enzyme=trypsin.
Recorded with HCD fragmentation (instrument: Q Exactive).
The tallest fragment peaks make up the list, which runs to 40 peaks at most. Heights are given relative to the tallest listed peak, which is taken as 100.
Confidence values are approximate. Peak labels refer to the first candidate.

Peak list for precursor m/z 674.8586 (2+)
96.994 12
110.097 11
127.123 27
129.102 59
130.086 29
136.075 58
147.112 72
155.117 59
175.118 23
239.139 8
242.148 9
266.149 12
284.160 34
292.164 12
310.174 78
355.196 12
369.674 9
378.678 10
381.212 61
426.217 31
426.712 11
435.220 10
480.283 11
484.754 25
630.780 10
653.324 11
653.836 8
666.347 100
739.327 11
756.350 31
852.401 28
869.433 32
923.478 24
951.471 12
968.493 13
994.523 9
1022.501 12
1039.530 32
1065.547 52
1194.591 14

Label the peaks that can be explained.
y1+ (147.112); y2+ (310.174); y3+ (381.212); y4+ (480.283); y8+ (923.478); y9+ (994.523); y10+ (1065.547); y11+ (1194.591); b1+ (155.117); b2+ (284.160); b3+ (355.196); b7+ (756.350); b7++ (378.678); b8+ (869.433); b8++ (435.220); b9+ (968.493); b9++ (484.754); b10+ (1039.530); y1-H2O+ (129.102); y1-NH3+ (130.086); y2-H2O+ (292.164); b2-H2O+ (266.149); b7-NH3+ (739.327); b7-H2O++ (369.674); b8-NH3+ (852.401); b8-H2O++ (426.217); b9-NH3+ (951.471); b10-NH3+ (1022.501); a1+ (127.123); precursor-NH3++ (666.347); Y immonium (136.075)

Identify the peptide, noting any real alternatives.
(+26)-KEAAENSLVAYK
Probability: 90%